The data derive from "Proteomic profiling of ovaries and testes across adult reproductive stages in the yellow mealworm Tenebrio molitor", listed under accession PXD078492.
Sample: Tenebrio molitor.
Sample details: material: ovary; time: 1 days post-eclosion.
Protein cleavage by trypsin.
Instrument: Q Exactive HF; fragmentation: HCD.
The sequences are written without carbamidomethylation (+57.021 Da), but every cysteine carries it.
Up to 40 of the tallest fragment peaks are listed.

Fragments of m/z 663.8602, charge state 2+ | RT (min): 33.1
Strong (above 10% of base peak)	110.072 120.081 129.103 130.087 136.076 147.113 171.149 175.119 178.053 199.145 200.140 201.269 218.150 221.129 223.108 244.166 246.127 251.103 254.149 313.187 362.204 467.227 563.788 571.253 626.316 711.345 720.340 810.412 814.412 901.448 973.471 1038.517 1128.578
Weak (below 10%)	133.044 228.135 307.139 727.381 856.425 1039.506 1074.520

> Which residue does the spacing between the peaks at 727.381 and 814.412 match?
Subtraction gives 87.031, which matches the residue mass of serine (S) (87.032).

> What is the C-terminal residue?
Arginine, written R.

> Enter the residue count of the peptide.
Length: 13 residues.

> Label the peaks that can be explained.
{"175.12": "y(1)", "727.38": "y(7)", "814.41": "y(8)", "901.45": "y(9)", "1128.58": "y(11)", "199.15": "b(2)", "313.19": "b(3)", "171.15": "a(2)", "110.07": "Imm-H"}

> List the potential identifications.
VVNLSSSAGHLSR (confidence 99%)